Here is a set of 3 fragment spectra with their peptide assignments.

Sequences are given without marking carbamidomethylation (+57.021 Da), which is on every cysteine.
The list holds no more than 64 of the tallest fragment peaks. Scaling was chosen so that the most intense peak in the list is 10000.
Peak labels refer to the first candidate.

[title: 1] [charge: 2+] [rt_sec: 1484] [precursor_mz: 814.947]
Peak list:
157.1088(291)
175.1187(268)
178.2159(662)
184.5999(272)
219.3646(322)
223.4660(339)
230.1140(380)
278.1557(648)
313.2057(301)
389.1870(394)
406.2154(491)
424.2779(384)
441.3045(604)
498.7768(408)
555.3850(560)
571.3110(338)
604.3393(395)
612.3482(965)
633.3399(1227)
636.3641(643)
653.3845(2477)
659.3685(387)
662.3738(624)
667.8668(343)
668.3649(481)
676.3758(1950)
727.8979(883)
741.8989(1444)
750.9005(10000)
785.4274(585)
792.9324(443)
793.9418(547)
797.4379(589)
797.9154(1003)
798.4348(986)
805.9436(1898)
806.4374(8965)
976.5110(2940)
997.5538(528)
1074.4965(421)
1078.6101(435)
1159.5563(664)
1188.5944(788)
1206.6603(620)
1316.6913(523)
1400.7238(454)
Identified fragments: y2 +MK = 278.1557 | y3 +Q = 406.2154 | y5 +VQ = 633.3399 | y8 +TIE = 976.5110 | y10 +PD = 1188.5944 | y11 +K = 1316.6913 | b2 +RR = 313.2057 | b3 +K = 441.3045 | b5 +PD = 653.3845 | b10^2 = 612.3482 | b11^2 +Q = 676.3758 | b12^2 +M = 741.8989 | y3-NH3 = 389.1870 | y12-H2O^2 = 727.8979 | b3-NH3 = 424.2779 | b5-NH3 = 636.3641 | b9-NH3 = 1078.6101 | b10-NH3 = 1206.6603 | b11-NH3^2 = 667.8668 | p-H2O^2 = 805.9436 | p-NH3^2 = 806.4374 | b11-NH3^2+i = 668.3649
First choice: RRKPDTIEVQQMK
Certainty: high, 99%
Not ruled out: none found
Modified residues: none
Molecular formula: C68H121N23O21S
Calculated mass: 1627.8828 Da
Share of listed intensity explained: 58%
Cleavages seen: 7 of 12

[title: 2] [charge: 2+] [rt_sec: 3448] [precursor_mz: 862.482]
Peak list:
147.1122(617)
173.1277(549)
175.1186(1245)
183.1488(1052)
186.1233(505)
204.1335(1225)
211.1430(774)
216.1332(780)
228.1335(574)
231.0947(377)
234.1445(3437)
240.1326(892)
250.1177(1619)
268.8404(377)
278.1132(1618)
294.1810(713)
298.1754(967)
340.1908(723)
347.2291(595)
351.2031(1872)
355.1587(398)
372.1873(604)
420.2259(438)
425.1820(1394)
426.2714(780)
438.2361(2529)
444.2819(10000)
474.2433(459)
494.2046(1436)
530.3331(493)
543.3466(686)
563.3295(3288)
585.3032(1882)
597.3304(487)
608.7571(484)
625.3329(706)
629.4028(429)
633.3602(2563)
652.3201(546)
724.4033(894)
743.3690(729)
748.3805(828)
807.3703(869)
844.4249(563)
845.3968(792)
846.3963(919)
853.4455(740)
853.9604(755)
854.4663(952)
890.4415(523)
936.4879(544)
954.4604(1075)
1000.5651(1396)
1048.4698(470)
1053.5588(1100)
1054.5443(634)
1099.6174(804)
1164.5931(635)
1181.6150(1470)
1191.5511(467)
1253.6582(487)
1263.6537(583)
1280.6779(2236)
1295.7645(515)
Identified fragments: y1 +K = 147.1122 | y2 +S = 234.1445 | y3 +L = 347.2291 | y4 +P = 444.2819 | y5 +V = 543.3466 | y9 = 1000.5651 | y10 +V = 1099.6174 | y12 +PV = 1295.7645 | b3 +KEN = 372.1873 | b6 +GPV = 625.3329 | b7 +V = 724.4033 | b8 +E = 853.4455 | b10 +TV = 1053.5588 | b11 +Q = 1181.6150 | b12 +V = 1280.6779 | y2-H2O = 216.1332 | y4-H2O = 426.2714 | b2-H2O = 240.1326 | b3-NH3 = 355.1587 | b9-H2O = 936.4879 | b11-NH3 = 1164.5931 | b12-NH3 = 1263.6537 | a6 = 597.3304 | p-NH3^2 = 853.9604 | internal PL-CO = 183.1488 | internal PL = 211.1430 | internal VQ = 228.1335 | internal PLS = 298.1754 | p-NH3^2+i = 854.4663
First choice: KENGPVVETVQVPLSK
Certainty: high, 99%
Not ruled out: none found
Modified residues: none
Molecular formula: C76H130N20O25
Calculated mass: 1722.9516 Da
Share of listed intensity explained: 51%
Cleavages seen: 11 of 15

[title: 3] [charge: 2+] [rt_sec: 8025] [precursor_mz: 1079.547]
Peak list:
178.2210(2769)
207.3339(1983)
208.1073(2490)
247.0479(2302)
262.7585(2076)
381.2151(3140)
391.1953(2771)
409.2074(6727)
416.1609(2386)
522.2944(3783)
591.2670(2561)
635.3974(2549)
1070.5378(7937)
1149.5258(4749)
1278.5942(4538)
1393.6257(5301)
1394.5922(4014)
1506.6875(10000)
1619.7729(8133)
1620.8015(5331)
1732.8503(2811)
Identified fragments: y3 +SER = 391.1953 | y5 +AE = 591.2670 | y11 = 1149.5258 | y12 +E = 1278.5942 | y13 +D = 1393.6257 | y14 +L = 1506.6875 | y15 +I = 1619.7729 | y16 +L = 1732.8503 | b2-H2O = 208.1073 | b4-NH3 = 409.2074 | b5-NH3 = 522.2944 | p-H2O^2 = 1070.5378
First choice: QPTVLILDEATSALDAESER
Certainty: fairly high, 90%
Not ruled out: none found
Modified residues: none
Molecular formula: C91H152N24O36
Calculated mass: 2157.0801 Da
Share of listed intensity explained: 70%
Cleavages seen: 8 of 19

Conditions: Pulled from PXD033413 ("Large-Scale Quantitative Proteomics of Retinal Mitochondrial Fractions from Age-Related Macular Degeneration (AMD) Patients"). Taxonomy: Homo sapiens. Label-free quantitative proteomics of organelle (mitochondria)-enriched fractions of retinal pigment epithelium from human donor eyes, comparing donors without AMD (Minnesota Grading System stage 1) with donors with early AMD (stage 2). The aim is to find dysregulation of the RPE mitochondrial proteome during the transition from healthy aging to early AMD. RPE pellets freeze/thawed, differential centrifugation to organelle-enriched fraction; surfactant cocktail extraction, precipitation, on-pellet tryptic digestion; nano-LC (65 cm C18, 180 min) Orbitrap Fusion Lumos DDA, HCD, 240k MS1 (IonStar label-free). The sample: material: retinal pigment epithelium, organelle-enriched fraction; clinical group: no AMD (Minnesota Grading System stage 1). Digested with trypsin. The measurements were made on Orbitrap Fusion Lumos.